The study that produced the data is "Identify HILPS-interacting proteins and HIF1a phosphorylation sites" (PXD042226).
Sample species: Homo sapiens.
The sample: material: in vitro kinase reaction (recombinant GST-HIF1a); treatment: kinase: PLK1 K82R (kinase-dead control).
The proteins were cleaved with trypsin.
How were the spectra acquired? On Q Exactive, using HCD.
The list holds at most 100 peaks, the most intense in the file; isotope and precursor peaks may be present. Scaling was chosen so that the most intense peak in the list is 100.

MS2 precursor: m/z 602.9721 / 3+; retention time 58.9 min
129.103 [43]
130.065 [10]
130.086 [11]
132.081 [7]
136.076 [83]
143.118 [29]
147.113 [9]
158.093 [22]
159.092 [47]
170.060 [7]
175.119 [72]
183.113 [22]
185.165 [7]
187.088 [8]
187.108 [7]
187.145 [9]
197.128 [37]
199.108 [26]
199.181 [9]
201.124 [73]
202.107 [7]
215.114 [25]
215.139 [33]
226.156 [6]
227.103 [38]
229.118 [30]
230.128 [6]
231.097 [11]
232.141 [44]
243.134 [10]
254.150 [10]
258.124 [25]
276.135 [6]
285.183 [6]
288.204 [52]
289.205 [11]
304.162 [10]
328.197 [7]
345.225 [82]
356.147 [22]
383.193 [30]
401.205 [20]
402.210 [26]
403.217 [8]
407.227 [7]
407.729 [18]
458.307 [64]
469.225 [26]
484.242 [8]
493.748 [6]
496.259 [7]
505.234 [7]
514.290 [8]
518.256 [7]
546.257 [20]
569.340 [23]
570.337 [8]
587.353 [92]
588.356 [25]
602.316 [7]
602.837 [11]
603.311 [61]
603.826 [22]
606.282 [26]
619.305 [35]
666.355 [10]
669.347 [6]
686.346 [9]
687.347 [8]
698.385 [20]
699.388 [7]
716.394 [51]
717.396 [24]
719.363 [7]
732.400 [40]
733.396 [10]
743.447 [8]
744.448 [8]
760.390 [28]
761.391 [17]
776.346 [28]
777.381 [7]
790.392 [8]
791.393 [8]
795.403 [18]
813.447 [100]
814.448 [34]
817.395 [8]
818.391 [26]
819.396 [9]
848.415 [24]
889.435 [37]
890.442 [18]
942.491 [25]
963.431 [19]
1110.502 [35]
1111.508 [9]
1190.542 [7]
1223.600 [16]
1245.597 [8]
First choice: ITE(+57.02)LMGYEPEELLGR
Probability correct: 50%
Other contenders: (+57.02)-ITELMGYEPEELLGR [25%]; something unlisted [25%]
Too few site-determining ions to place the modification firmly.
Neutral mass: 1805.894 Da
Interpreted peaks (first sequence):
136.076	Y immonium
158.093	y1-17
175.119	y1
187.145	a2
197.128	b2-18
199.108	int EP-28
215.114	y2-17
215.139	b2
227.103	int EP
232.141	y2
243.134	int EL
328.197	y3-17
345.225	y3
356.147	int EPE
383.193	b3-18
401.205	b3
407.227	y7^2
458.307	y4
514.290	b4
569.340	y5-18
587.353	y5
588.356	y5 M+1
698.385	y6-18
699.388	y6-18 M+1
716.394	y6
717.396	y6 M+1
813.447	y7
814.448	y7 M+1
942.491	y8